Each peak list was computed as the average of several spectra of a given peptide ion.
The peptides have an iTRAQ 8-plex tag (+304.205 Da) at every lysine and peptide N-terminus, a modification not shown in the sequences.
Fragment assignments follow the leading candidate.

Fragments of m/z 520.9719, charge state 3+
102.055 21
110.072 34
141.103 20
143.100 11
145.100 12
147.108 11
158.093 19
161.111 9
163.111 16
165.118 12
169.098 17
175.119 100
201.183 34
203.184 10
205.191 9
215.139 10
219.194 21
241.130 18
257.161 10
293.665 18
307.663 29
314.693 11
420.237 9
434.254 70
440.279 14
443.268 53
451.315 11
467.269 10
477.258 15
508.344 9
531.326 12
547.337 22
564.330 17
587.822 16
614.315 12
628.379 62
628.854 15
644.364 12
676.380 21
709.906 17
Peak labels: y1 (175.12); b1 (434.25); y6 (628.38); y8^2 (443.27); b2 (547.34); b3 (676.38); imm(E) (102.06); y1-17 (158.09); y10^2 (564.33); b8^2 (587.82); b9^2 (644.36); y5 (531.33); y6^2 (314.69); b5^2 (467.27); y2-17 (257.16)
Candidates, best first:
* EIETRPGSIVR, 99%
Chemical formula: C60[13C]7H117N20[15N]O21 | Theoretical neutral mass: 1559.8938 Da | Protein: Small ribosomal subunit protein bS1 (rpsA, P0AG67) | Residues whose order the peaks leave open: T4-R5, G7-S8

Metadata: Sampled organism(s): Escherichia coli. The method of fragmentation was HCD.